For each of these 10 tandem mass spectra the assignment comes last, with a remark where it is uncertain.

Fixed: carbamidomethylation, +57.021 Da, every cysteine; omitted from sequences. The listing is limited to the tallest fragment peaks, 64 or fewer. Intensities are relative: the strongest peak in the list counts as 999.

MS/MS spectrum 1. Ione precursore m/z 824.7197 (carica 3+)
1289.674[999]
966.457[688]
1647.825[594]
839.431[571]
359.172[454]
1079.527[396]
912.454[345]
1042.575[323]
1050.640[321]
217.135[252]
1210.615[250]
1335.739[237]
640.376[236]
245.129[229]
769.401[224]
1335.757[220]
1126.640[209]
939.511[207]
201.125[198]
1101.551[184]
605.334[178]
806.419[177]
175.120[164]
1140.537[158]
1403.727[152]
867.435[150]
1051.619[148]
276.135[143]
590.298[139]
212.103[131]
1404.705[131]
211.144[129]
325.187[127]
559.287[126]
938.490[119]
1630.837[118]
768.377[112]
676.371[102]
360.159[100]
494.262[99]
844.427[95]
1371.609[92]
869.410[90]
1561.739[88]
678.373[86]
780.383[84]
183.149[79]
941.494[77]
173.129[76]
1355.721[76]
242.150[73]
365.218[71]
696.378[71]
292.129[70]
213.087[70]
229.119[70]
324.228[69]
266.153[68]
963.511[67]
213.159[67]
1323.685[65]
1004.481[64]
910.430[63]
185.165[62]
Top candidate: THMGLDIVCTDGAYVYAPFDVK
Match probability: 90%
Molecular formula: C111H166N26O34S2
Mass error: -5.2 ppm
Cleavages seen: 7 of 21
Stretches of unproven order: T1-I7, C9-A13, P18-K22
Ions assigned: 839.431 (y7) | 1101.551 (y9) | 605.334 (y5) | 867.435 (b8) | 938.490 (y8) | 768.377 (b7) | 676.371 (y6) | 1371.609 (b13)

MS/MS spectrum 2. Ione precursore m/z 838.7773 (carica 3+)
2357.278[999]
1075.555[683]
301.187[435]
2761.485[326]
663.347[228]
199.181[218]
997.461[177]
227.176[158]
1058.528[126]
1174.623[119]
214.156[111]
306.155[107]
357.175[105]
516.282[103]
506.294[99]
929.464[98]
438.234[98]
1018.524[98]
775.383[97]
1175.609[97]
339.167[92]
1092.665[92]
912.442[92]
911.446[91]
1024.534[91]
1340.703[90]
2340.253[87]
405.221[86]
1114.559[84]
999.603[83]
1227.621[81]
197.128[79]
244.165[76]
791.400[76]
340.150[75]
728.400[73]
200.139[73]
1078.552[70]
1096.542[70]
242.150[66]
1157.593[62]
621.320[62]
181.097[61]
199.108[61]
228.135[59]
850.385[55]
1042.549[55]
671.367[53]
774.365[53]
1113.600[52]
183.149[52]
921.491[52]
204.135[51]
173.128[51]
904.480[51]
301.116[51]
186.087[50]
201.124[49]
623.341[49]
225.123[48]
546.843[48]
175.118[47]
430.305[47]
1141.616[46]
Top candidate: LLANDLDSSLANLVGNLQFGGTPGK
Match probability: 99%
Molecular formula: C110H180N30O37
Mass error: -1.0 ppm
Cleavages seen: 14 of 24
Stretches of unproven order: A3-S9, G20-T22, G24-K25
Ions assigned: 1075.555 (y11) | 301.187 (y3) | 663.347 (y7) | 199.181 (a2) | 227.176 (b2) | 1058.528 (y11-NH3) | 1174.623 (y12) | 214.156 (internal-LQ-CO) | 516.282 (y6) | 929.464 (b9) | 1018.524 (y10) | 912.442 (b9-NH3) | 911.446 (b9-H2O) | 1024.534 (b10-H2O) | 1340.703 (b13) | 1227.621 (b12) | 791.400 (y8) | 200.139 (internal-NL-CO) | 1096.542 (b11-NH3) | 242.150 (internal-LQ) | 1157.593 (y12-NH3) | 181.097 (internal-TP-H2O) | 199.108 (internal-TP) | 228.135 (internal-NL) | 1042.549 (b10) | 774.365 (y8-NH3) | 1113.600 (b11) | 204.135 (y2) | 173.128 (internal-SL-CO) | 904.480 (y9) | 301.116 (internal-AND) | 186.087 (internal-AN) | 201.124 (internal-SL) | 623.341 (b6-NH3)

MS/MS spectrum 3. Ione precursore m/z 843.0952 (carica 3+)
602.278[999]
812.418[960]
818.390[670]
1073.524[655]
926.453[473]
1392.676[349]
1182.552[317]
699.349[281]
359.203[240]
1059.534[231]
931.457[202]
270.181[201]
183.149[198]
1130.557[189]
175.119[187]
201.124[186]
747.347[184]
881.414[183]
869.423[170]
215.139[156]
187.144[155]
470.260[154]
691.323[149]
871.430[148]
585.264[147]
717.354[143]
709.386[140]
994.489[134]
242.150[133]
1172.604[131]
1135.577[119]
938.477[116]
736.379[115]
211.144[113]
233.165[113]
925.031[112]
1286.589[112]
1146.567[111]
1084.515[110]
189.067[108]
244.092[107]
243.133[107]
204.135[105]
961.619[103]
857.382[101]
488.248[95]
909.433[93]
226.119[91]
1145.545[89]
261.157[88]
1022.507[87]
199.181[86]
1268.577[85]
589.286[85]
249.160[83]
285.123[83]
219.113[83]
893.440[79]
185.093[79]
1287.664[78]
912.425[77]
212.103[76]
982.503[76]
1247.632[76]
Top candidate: TLCQTIIEEGPLVFNPLPDENK
Match probability: 90%
Molecular formula: C112H179N27O37S
Mass error: -1.5 ppm
Cleavages seen: 9 of 21
Stretches of unproven order: T1-L2, C3-I6, I7-G10, P11-L12, P16-L17, P18-E20, N21-K22
Ions assigned: 602.278 (y5) | 812.418 (y7) | 1073.524 (y9) | 926.453 (y8) | 699.349 (b6-H2O) | 215.139 (b2) | 187.144 (a2) | 717.354 (b6) | 1172.604 (y10) | 909.433 (y8-NH3) | 1145.545 (b10) | 261.157 (y2)

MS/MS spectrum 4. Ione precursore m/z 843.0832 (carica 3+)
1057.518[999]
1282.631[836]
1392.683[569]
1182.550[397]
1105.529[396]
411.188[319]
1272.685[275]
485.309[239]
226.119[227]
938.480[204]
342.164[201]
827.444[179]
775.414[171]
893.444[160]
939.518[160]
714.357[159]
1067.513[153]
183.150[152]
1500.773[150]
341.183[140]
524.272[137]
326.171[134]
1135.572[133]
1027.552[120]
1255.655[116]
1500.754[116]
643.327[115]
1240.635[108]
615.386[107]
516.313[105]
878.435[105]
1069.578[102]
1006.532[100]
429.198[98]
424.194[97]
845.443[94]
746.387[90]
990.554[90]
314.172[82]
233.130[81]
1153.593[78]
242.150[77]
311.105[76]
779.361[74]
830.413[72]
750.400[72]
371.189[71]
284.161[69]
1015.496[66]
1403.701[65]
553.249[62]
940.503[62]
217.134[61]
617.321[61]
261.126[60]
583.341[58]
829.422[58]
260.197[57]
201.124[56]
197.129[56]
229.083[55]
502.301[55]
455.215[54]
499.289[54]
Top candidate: AGLEVIYM[Oxidation]IEPIDEYCVQQLK
Match probability: 99%
Molecular formula: C113H179N25O36S2
Mass error: -4.3 ppm
Cleavages seen: 13 of 20
Stretches of unproven order: A1-L3, V5-I6, Y7-M8, P11-I12, L20-K21
Ions assigned: 1392.683 (y11) | 1182.550 (y9) | 938.480 (y7) | 775.414 (y6) | 893.444 (b8) | 1067.513 (y8) | 326.171 (internal-PID) | 1135.572 (b10) | 615.386 (y5) | 516.313 (y4) | 1006.532 (b9) | 424.194 (internal-IYM[Oxidation]) | 242.150 (b3) | 371.189 (b4) | 583.341 (b6) | 260.197 (y2) | 455.215 (internal-EPID) | 499.289 (y4-NH3)

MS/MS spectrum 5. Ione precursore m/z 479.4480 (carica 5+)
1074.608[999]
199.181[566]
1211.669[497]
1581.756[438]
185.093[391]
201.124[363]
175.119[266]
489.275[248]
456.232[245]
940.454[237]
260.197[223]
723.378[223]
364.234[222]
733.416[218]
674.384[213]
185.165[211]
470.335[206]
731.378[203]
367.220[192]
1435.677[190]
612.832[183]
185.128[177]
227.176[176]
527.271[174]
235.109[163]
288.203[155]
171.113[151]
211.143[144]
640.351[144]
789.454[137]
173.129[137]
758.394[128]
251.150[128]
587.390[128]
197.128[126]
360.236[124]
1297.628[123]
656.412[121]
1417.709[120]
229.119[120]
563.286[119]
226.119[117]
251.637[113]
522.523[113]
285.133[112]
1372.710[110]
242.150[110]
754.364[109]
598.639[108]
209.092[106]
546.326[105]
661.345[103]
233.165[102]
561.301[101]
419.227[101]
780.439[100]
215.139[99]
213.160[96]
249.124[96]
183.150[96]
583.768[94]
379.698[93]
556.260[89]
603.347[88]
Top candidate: NKPLM[Oxidation]VIFHLEDCPHSQALK
Match probability: 90%
Molecular formula: C106H169N29O30S2
Mass error: +0.2 ppm
Cleavages seen: 6 of 19
Stretches of unproven order: N1-M5, V6-I7, F8-H9, L10-C13, P14-H15, S16-A18, L19-K20
Ions assigned: 1581.756 (y13) | 260.197 (y2) | 1297.628 (y11) | 226.119 (b2-NH3) | 598.639 (y15+++) | 546.326 (y5) | 661.345 (b11-NH3++) | 780.439 (y7) | 583.768 (y10-H2O++)

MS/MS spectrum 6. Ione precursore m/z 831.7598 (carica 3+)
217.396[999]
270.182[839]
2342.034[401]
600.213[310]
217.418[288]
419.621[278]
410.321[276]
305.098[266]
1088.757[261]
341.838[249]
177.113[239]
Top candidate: LVGKSESFHGKLPDQCLHEVGR
Match probability: 60%
Ions assigned: 270.182 (b3)

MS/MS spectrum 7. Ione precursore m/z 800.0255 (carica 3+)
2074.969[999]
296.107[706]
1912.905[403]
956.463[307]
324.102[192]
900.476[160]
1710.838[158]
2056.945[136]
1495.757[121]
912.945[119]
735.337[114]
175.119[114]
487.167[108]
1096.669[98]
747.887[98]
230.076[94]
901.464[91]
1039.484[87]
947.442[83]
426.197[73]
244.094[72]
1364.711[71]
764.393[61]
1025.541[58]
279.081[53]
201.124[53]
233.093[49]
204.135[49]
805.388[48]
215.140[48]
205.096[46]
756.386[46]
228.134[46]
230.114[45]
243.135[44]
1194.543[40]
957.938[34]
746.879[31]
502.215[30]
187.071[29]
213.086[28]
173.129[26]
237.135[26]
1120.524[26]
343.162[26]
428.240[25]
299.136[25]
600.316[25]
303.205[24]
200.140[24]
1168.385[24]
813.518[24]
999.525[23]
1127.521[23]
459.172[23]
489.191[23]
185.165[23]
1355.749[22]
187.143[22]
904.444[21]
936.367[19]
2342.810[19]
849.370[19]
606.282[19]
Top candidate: CYYSNTDAVIYVVDSSDRDR
Match probability: 90%
Molecular formula: C101H152N28O38S
Mass error: +0.2 ppm
Cleavages seen: 9 of 19
Stretches of unproven order: C1-Y2, A8-I10, Y11-D14, S15-D19
Ions assigned: 2074.969 (y18) | 296.107 (a2) | 956.463 (y17++) | 324.102 (b2) | 1710.838 (y15) | 2056.945 (y18-H2O) | 912.945 (y16++) | 735.337 (y6) | 175.119 (y1) | 487.167 (b3) | 747.887 (y13++) | 947.442 (y17-H2O++) | 805.388 (y14++) | 1194.543 (y10-NH3) | 187.071 (internal-DA) | 428.240 (y3-H2O) | 459.172 (a3) | 904.444 (y16-NH3++) | 606.282 (y10++)

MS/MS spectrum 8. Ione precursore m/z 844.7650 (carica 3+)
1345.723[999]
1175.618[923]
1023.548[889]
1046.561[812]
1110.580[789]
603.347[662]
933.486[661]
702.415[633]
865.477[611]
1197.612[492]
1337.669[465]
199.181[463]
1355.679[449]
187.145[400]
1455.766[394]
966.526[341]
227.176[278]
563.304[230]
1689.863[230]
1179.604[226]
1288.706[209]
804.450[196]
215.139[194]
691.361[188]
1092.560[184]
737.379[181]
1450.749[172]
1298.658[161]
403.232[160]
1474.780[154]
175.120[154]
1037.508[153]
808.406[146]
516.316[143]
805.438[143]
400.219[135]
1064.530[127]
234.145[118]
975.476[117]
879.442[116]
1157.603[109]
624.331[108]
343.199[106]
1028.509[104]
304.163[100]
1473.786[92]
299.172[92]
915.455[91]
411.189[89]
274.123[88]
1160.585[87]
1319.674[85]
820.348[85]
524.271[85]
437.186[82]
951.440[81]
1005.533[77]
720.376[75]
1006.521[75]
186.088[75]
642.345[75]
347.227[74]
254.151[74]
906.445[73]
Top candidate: LLSGFTADTSALGTSSGTYVSLVER
Match probability: 99%
Molecular formula: C110H178N28O40
Mass error: -0.9 ppm
Cleavages seen: 15 of 24
Stretches of unproven order: S3-A11
Ions assigned: 1023.548 (y9) | 1110.580 (y10) | 603.347 (y5) | 702.415 (y6) | 865.477 (y7) | 1197.612 (y11) | 1337.669 (y13-H2O) | 199.181 (a2) | 1355.679 (y13) | 966.526 (y8) | 227.176 (b2) | 1179.604 (y11-H2O) | 1092.560 (y10-H2O) | 1450.749 (y14-H2O) | 1298.658 (y12) | 403.232 (y3) | 175.120 (y1) | 516.316 (y4) | 1064.530 (b11) | 975.476 (b10-H2O) | 343.199 (y6-NH3++) | 304.163 (y2) | 1005.533 (y9-H2O) | 1006.521 (y9-NH3)

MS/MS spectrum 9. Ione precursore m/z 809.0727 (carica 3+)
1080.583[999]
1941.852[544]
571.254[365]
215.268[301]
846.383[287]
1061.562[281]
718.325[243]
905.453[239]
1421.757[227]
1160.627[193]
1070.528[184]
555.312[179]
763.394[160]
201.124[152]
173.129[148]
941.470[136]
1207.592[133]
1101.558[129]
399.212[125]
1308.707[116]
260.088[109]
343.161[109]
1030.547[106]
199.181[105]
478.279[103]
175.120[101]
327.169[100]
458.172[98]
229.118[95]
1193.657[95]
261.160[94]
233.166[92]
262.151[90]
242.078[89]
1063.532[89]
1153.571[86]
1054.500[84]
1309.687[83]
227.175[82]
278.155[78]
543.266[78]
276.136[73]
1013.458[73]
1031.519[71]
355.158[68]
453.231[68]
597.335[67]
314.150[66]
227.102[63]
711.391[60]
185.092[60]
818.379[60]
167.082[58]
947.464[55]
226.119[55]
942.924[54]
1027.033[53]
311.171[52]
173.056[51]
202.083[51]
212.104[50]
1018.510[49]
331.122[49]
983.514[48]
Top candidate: GDSLSSWDGVLDLPEQTLIHSR
Match probability: 99%
Molecular formula: C105H165N29O37
Mass error: +1.7 ppm
Cleavages seen: 11 of 21
Stretches of unproven order: G1-D2, S5-V10, E15-I19
Ions assigned: 1080.583 (y9) | 1421.757 (y12) | 399.212 (y3) | 1308.707 (y11) | 260.088 (b3) | 175.120 (y1) | 1193.657 (y10) | 262.151 (y2) | 242.078 (b3-H2O) | 355.158 (b4-H2O) | 597.335 (y10++) | 711.391 (y12++) | 1027.033 (y18++) | 173.056 (b2) | 1018.510 (y18-NH3++) | 983.514 (y8)

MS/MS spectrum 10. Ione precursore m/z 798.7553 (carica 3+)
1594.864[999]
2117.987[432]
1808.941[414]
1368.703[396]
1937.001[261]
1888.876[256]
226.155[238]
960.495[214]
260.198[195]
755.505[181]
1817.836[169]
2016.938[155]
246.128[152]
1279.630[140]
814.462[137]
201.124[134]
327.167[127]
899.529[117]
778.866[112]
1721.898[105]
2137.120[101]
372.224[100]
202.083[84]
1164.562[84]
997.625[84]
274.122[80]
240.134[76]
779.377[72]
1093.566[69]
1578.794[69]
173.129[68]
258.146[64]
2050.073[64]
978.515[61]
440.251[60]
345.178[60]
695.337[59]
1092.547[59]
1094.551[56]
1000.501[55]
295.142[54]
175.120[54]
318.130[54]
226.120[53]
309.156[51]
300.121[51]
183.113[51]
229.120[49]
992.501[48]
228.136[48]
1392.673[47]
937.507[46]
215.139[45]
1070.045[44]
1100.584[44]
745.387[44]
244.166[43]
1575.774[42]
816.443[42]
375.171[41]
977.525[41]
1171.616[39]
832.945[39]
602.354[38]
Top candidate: GSLSLQSGAPKPEENPSLNIDLK
Match probability: 90%
Molecular formula: C103H172N28O37
Mass error: +0.1 ppm
Cleavages seen: 10 of 22
Stretches of unproven order: G1-L3, A9-K11, P12-N15, P16-L18, N19-D21, L22-K23
Ions assigned: 1808.941 (y17) | 1368.703 (y12) | 1937.001 (y18) | 960.495 (y18-NH3++) | 260.198 (y2) | 327.167 (b4-H2O) | 899.529 (y8) | 1721.898 (y16) | 2137.120 (y20) | 240.134 (b3-H2O) | 258.146 (b3) | 2050.073 (y19) | 440.251 (b5-H2O) | 345.178 (b4) | 695.337 (internal-PKPEEN) | 226.120 (internal-GAP) | 1575.774 (b16-NH3) | 832.945 (y15++) | 602.354 (y5)

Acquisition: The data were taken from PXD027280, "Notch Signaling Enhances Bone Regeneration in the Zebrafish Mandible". organism=Danio rerio. Homogenized mandible tissue protein (200 µg) digested by FASP with LysC and trypsin, C18 desalted; nanoUPLC 180 min reversed-phase gradient on Q Exactive HF, positive ESI, Top15 data-dependent HCD. Digestion protease: trypsin. Spectrometer: Q Exactive HF. Multiply charged fragments may be listed at their singly charged m/z, since the data were charge-deconvoluted.